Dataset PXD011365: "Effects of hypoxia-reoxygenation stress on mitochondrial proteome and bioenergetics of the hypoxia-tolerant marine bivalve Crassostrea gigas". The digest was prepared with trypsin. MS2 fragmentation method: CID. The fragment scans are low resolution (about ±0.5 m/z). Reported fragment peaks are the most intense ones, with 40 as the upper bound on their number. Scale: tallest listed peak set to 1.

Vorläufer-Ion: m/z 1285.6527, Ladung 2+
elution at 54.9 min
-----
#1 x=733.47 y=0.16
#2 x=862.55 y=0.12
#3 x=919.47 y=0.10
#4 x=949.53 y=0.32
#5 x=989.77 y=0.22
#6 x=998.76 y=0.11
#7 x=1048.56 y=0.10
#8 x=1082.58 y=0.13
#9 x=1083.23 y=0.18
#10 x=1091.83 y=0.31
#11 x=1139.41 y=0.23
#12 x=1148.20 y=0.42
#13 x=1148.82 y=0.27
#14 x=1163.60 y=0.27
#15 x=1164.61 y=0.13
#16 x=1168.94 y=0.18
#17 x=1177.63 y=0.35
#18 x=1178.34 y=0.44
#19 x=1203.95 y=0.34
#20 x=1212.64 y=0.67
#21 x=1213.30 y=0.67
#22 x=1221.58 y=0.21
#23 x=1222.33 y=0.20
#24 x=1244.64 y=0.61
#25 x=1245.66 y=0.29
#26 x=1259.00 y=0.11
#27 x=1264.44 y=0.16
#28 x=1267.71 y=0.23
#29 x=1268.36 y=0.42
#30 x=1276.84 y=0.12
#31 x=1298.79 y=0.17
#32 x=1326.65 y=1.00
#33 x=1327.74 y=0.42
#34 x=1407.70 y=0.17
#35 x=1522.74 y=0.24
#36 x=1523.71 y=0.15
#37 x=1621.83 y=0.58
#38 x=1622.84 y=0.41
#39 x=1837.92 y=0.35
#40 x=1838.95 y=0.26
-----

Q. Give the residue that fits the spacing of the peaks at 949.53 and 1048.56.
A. Gap 99.03: valine (V), residue mass 99.07.

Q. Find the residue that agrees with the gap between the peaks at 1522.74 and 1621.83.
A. A gap of 99.09 fits valine (V), residue mass 99.07.

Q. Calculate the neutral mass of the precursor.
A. A neutral mass of 2569.291 Da follows from (m/z − 1.00728) × 2.

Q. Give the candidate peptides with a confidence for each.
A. SETGPRPHTSLYPVVSEGTWLEK
Confidence in the match: 99%

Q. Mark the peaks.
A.
ion	m/z
y6	733.47
y8	949.53
y9	1048.56
y11	1244.64
y12	1407.70
y21^2+	1177.63
b11	1163.60
b12	1326.65
b14	1522.74
b15	1621.83
b17	1837.92
b17^2+	919.47
b19^2+	998.76
b20^2+	1091.83
b21^2+	1148.20
b22^2+	1212.64
y7 or b8	862.55
parent-18^2+	1276.84
b11 isotope	1164.61
y11 isotope	1245.66
b12 isotope	1327.74
b14 isotope	1523.71
b15 isotope	1622.84
b17 isotope	1838.95

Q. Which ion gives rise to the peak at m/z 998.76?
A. The ion at m/z 998.76 is b19^2+, corresponding to the first 19 residues (SETGPRPHTSLYPVVSEGT), charge 2+.

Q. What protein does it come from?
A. Cytochrome c oxidase subunit 5A, mitochondrial (CGI_10015197, K1PVD7), residues 37 to 59 (other genes whose proteins hold it: 3).

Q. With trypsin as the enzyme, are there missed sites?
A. No, none.